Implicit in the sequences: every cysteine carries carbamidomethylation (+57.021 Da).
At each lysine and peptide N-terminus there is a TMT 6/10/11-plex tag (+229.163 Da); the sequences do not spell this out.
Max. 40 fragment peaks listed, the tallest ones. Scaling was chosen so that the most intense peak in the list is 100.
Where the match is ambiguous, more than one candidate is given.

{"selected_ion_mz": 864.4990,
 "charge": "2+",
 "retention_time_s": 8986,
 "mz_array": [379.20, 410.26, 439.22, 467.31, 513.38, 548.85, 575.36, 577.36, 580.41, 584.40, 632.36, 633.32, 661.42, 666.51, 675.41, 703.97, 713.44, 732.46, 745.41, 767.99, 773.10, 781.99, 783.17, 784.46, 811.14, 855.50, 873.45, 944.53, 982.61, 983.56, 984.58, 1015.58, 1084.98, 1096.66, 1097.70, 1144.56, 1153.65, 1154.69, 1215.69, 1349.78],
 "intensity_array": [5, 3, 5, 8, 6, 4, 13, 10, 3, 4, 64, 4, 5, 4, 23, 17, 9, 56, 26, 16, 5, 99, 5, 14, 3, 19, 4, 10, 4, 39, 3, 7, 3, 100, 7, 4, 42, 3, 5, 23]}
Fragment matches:
* 379.20 = y4
* 513.38 = b3
* 575.36 = y6
* 584.40 = b4
* 632.36 = y7
* 633.32 = y7 isotope
* 713.44 = b5
* 745.41 = y8
* 784.46 = b6
* 873.45 = y9
* 944.53 = y10
* 983.56 = b8
* 984.58 = b8 isotope
* 1015.58 = y11
* 1096.66 = b9
* 1097.70 = b9 isotope
* 1144.56 = y12
* 1153.65 = b10
* 1154.69 = b10 isotope
* 1215.69 = y13
* 1349.78 = b12
Possible sequences: {"GLIAEAAQLGPVGGVF": "confident, 99%"}
Precursor error: +0.8 ppm | Share of listed intensity explained: 57% | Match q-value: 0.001 | Measured neutral mass: 1726.983 Da | Termini: one end was not made by the enzyme | Order taken from the database: G1-I3, P11-V12, G13-F16

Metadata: Source organism: Homo sapiens. Recorded for this sample: fraction: 18. Cleavage enzyme: trypsin. Fragmentation: CID; instrument: Orbitrap Fusion Lumos. Fragment masses are of low resolution, good to about 0.5 m/z.